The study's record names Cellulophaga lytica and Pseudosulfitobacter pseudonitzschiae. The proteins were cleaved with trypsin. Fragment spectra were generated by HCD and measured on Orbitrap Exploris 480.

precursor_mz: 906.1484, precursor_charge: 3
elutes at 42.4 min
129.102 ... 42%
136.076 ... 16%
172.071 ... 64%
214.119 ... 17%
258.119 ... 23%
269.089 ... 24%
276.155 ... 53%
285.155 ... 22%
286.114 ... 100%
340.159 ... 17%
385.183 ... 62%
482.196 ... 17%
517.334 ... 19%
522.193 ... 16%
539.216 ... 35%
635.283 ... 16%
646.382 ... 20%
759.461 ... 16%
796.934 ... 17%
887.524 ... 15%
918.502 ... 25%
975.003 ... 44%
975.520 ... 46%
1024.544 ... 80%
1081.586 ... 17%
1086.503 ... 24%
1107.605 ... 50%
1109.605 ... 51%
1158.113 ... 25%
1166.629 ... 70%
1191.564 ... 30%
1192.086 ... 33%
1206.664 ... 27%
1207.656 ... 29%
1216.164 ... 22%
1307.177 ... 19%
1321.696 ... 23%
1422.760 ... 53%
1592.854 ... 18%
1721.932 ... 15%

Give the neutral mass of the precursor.
Neutral mass = 3 × (m/z − 1.00728) = 2715.423 Da.

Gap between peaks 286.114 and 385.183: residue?
The peaks are 99.069 apart, matching valine (V) with residue mass 99.068.

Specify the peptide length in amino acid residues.
The peptide has 25 residues.

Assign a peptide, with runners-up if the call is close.
1) NGNVNGIVNLEGITDVGYQIEKIKE: near certain, 99%

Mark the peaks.
136.08,Imm-Y
172.07,b2
214.12,internal NV
258.12,a3
269.09,b3-NH3
276.16,y2
285.16,internal NGI
286.11,b3
385.18,b4
482.20,b5-NH3
517.33,y4
539.22,b6-NH3
646.38,y5
759.46,y6
796.93,y14^2+
887.52,y7
975.00,y17^2+
1024.54,y18^2+
1107.61,y9
1109.61,y20^2+
1158.11,y21-NH3^2+
1166.63,y21^2+
1206.66,y10
1207.66,y22-NH3^2+
1216.16,y22^2+
1321.70,y11
1422.76,y12
1592.85,y14